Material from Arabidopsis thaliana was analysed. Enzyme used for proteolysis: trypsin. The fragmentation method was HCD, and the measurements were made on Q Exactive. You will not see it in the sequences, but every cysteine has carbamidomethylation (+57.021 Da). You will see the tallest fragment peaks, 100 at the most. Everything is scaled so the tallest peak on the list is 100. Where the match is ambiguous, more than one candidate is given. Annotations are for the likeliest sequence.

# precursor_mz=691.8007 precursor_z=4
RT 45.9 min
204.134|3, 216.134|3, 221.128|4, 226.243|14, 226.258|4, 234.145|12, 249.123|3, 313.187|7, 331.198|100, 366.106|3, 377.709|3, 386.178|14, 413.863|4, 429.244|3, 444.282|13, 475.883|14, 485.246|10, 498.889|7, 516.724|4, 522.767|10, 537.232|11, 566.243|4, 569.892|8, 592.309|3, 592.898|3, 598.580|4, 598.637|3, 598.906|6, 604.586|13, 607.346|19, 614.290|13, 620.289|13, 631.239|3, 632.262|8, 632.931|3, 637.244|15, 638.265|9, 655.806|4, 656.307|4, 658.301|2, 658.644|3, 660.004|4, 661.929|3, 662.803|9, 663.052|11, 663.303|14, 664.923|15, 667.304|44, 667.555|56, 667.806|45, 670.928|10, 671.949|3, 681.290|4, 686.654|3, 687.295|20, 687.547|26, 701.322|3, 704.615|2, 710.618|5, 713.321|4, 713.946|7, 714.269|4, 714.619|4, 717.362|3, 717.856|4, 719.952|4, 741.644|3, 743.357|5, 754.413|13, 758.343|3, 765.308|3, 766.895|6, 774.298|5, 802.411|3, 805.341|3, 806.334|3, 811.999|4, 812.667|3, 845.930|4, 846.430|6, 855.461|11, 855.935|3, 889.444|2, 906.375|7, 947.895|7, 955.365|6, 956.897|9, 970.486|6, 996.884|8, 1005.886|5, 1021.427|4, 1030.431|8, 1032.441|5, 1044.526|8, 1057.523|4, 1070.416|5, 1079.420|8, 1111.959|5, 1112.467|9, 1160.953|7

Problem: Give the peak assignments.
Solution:
234.15,y2
331.20,y3
444.28,y4
607.35,y5
754.41,y6
377.71,y6(2+)
855.46,y7
970.49,y8
1057.52,y9
1032.44,y18(2+)
386.18,b4
485.25,b5
614.29,b6
701.32,b7
758.34,b8
620.29,b12(2+)
413.86,b12(3+)
655.81,b13(2+)
713.32,b14(2+)
475.88,b14(3+)
569.89,b16(3+)
598.91,b17(3+)
955.37,b18(2+)
637.24,b18(3+)
1005.89,b19(2+)
670.93,b19(3+)
1079.42,b20(2+)
719.95,b20(3+)
1160.95,b21(2+)
774.30,b21(3+)
812.00,b22(3+)
216.13,y2-18
313.19,y3-18
805.34,b16-98(2+)
906.38,b18-98(2+)
956.90,b19-98(2+)
996.88,b19-18(2+)
1030.43,b20-98(2+)
1070.42,b20-18(2+)
1111.96,b21-98(2+)
667.30,precursor-98(4+)
687.30,precursor-18(4+)
687.55,precursor-17(4+)
221.13,int TF-28
249.12,int TF
656.31,b13(2+) isotope
667.56,precursor-98(4+) isotope
667.81,precursor-98(4+) 2nd isotope
1112.47,b21-98(2+) isotope

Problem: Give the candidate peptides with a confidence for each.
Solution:
1. RGGDVESGKSEHADS[Phospho]DSDTFYIPSK: highly likely, 95%

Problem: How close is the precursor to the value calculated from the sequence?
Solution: Theoretical m/z = 691.7988, thus error = +2.7 ppm.

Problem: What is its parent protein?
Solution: Calcium-transporting ATPase 8, plasma membrane-type (ACA8, Q9LF79), residues 13 to 37; it is shared, with other genes numbering 4.

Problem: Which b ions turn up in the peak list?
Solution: b4, b5, b6, b7, b8, b12, b13, b14, b16, b17, b18, b19, b20, b21 and b22.

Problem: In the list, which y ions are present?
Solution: y2, y3, y4, y5, y6, y7, y8, y9 and y18.